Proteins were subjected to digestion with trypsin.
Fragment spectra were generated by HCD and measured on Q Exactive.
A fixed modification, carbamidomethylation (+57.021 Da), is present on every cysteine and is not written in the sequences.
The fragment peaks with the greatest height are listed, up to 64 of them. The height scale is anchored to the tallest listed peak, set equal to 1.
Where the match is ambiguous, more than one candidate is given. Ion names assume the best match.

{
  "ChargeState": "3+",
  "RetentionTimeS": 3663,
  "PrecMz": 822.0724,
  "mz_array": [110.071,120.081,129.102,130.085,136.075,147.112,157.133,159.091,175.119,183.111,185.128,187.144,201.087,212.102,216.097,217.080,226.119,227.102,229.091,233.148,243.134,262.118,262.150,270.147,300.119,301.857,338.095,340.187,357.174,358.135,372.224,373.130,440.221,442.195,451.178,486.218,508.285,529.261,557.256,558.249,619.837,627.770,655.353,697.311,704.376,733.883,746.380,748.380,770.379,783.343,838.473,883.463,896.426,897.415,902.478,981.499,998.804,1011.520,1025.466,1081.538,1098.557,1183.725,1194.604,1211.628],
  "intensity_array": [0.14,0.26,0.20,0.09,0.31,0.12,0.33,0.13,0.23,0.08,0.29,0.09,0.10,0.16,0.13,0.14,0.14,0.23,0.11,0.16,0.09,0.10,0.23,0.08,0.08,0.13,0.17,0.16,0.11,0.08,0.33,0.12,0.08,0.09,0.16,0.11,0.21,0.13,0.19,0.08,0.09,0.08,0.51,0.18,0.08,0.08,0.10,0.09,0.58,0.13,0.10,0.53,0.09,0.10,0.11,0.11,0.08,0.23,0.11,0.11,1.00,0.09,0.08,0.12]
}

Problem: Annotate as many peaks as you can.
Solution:
175.119 y1
262.150 y2
508.285 y4
655.353 y5
770.379 y6
883.463 y7
1011.520 y8
1098.557 y9
1211.628 y10
185.128 b2
486.218 b5
557.256 b6
783.343 b8
896.426 b9
1025.466 b10
1194.604 y10-NH3
157.133 a2
529.261 a6
201.087 int. AE
216.097 int. SQ
227.102 int. PE
229.091 int. NN
243.134 int. EI
340.187 int. PEI
357.174 int. IEN
358.135 int. ENN
697.311 int. PEIENN
120.081 imm. F

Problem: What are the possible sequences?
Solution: IAEGDAPEIENNISQIDFFVSR (99%)

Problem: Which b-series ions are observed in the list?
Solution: b2, b5, b6, b8, b9 and b10.